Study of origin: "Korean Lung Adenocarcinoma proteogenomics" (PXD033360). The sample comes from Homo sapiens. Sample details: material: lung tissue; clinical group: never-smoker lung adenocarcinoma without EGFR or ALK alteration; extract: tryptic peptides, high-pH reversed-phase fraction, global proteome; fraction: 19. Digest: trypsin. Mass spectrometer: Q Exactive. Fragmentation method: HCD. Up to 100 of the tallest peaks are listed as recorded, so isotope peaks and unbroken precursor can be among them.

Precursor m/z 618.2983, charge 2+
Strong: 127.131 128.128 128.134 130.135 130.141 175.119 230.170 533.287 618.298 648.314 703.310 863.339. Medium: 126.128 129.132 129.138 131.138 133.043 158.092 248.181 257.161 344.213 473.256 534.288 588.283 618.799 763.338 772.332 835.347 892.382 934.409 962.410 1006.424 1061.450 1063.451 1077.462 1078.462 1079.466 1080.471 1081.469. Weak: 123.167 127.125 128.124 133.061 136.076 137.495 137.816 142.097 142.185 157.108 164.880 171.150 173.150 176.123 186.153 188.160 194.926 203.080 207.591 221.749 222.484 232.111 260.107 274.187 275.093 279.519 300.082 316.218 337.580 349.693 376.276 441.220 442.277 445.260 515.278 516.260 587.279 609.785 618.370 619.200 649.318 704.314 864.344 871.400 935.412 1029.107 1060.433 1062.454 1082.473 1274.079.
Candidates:
  [TMT6plex]-NEDDC[Carbamidomethyl]VVR, confident, 99%
Monoisotopic mass: 1234.5815 Da; Error: +0.4 ppm; Matched intensity: 79%; Cleavages seen: 7 of 7; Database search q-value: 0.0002; From protein: Integrin beta-3 (ITGB3, P05106); Location: 685-692; Measured neutral mass: 1234.582 Da; Residues whose order the peaks leave open: none
Peak labels: 175.119 = y1 | 274.187 = y2 | 533.287 = y4 | 648.314 = y5 | 763.338 = y6 | 892.382 = y7 | 344.213 = b1 | 473.256 = b2 | 588.283 = b3 | 703.310 = b4 | 863.339 = b5 | 962.410 = b6 | 157.108 = y1-H2O | 158.092 = y1-NH3 | 257.161 = y2-NH3 | 515.278 = y4-H2O | 516.260 = y4-NH3 | 316.218 = a1 | 445.260 = a2 | 835.347 = a5 | 934.409 = a6 | 609.785 = precursor-NH3²⁺ | 618.298 = precursor²⁺ | 232.111 = int. C[Carbamidomethyl]V-CO | 260.107 = int. C[Carbamidomethyl]V | 133.043 = imm(C(cam)) | 230.170 = cleaved tag | 126.128 = reporter ion | 127.125 = reporter ion | 127.131 = reporter ion | 128.124 = reporter ion | 128.128 = reporter ion | 128.134 = reporter ion | 129.132 = reporter ion | 129.138 = reporter ion | 130.135 = reporter ion | 130.141 = reporter ion | 131.138 = reporter ion | 176.123 = y1 iso1 | 534.288 = y4 iso1 | 618.799 = precursor²⁺ iso1 | 649.318 = y5 iso1 | 704.314 = b4 iso1 | 864.344 = b5 iso1 | 935.412 = a6 iso1